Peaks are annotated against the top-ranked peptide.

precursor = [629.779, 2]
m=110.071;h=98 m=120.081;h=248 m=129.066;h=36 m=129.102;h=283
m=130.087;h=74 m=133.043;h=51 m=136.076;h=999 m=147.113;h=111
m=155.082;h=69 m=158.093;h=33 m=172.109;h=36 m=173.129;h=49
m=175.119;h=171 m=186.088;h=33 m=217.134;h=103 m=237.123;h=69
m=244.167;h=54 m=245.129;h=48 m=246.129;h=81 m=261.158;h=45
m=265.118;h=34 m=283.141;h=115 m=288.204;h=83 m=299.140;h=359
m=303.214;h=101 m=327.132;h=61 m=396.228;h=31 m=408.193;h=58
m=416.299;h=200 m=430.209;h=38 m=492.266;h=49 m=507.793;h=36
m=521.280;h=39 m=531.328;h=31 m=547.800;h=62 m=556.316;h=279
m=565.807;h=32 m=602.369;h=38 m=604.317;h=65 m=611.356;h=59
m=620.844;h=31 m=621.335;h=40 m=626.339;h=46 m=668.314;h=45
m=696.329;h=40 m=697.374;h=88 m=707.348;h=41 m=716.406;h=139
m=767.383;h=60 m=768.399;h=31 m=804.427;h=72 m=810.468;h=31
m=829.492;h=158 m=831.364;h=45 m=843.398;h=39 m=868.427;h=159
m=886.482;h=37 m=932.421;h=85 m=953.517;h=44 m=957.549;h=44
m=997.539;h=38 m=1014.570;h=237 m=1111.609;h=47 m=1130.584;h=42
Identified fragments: y1-H2O at 129.102, y1-NH3 at 130.087, imm Y at 136.076, y1 at 147.113, y2 at 261.158, a2 at 299.140, b2 at 327.132, y3 at 408.193, y4 at 521.280, y5-CH4SO at 604.317, y5 at 668.314, y6-CH4SO at 767.383, y6 at 831.364, y7-CH4SO at 868.427, y7 at 932.421
Call: YYTYM[Oxidation]IM[Oxidation]NK, probability 99%
Calculated mass: 1257.5410 Da
Share of listed intensity explained: 41%
Cleavages seen: 7 of 8
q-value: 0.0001
Protein match: Complement C3 (C3, Q2UVX4)
Position in protein: 487-495
Residues the ladder does not order: none

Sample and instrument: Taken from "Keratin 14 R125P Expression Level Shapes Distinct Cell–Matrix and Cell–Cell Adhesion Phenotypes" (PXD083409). The material is from Homo sapiens. Sample details: material: integrin adhesion complexes from keratinocytes; time: 72 h culture; extract: DTBP-crosslinked integrin adhesion complex isolation, in-gel trypsin digestion. Peptides were produced with trypsin as the protease. What were the spectra measured on? Q Exactive HF.